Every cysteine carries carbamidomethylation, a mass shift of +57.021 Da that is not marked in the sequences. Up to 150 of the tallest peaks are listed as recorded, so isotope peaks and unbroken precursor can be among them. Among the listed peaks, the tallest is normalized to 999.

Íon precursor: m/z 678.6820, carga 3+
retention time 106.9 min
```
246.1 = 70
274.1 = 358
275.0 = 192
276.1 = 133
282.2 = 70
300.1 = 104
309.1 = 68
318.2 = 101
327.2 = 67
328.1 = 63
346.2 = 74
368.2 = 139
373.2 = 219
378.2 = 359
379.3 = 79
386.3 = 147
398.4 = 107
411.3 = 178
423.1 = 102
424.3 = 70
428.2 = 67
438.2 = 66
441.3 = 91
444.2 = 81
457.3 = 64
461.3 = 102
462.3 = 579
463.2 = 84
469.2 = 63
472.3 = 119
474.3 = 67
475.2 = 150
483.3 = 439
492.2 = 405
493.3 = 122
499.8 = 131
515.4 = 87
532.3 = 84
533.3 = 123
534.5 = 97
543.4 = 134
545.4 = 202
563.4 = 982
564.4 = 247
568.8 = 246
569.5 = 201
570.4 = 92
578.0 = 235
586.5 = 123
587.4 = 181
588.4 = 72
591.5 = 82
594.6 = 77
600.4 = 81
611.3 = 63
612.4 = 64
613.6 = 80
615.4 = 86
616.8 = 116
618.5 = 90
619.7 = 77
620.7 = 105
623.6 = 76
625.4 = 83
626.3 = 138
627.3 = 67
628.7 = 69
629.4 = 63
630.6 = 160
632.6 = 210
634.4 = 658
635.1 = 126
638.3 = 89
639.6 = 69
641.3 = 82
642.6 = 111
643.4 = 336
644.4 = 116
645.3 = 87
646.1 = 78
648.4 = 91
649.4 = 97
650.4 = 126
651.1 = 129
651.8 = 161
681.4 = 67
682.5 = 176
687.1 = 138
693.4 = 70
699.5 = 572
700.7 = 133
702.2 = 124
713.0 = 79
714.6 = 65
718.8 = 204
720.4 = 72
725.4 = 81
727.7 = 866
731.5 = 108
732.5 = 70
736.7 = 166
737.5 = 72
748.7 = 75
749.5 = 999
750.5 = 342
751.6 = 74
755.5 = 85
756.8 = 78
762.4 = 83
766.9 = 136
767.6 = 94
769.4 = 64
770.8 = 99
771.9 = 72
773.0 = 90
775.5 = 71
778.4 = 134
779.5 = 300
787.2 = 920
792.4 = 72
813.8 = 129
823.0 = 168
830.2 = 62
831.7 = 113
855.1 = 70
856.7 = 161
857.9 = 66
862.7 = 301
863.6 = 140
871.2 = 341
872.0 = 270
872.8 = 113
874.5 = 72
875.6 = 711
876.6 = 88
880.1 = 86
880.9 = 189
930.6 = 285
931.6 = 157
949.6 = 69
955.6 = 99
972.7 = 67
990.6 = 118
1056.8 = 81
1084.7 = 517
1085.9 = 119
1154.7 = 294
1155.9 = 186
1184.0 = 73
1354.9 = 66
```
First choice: CLVVNLPSDSSLSVTWTR - 99%
PTMs: only the fixed ones
Molecular formula: C88H144N24O29S
Calculated mass: 2033.0252 Da
Error: -0.5 ppm
Matched intensity: 39%
Cleavages seen: 14 of 17
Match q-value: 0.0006
Neutral mass: 2033.024 Da
Order not fixed by the main ion series: C1-L2, P7-D9
Peaks accounted for: {"274.1": "b2", "373.2": "b3", "462.3": "y3", "463.2": "y3 13C", "472.3": "b4", "499.8": "b9++", "543.4": "b10++", "545.4": "y4-H2O", "563.4": "y4", "564.4": "y4 13C", "586.5": "b5", "634.4": "b12-H2O++", "643.4": "b12++", "681.4": "b6-H2O", "687.1": "b13++", "699.5": "b6", "700.7": "b6 13C", "727.7": "b14-H2O++", "736.7": "b14++", "749.5": "y6", "750.5": "y6 13C", "787.2": "b15++", "831.7": "y15++", "862.7": "y7", "863.6": "y7 13C", "871.2": "b16-H2O++", "880.1": "b16++", "930.6": "b17++", "949.6": "y8"}

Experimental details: Sample origin: Gallus gallus. Conditions of this sample: strain: Lohmann Tradition laying hens; material: egg vitelline membrane; time: 0 days (freshly laid); treatment: none (freshly laid). Digestion enzyme: trypsin. Instrument = LTQ Orbitrap Velos. Fragment masses are of low resolution, good to about 0.5 m/z.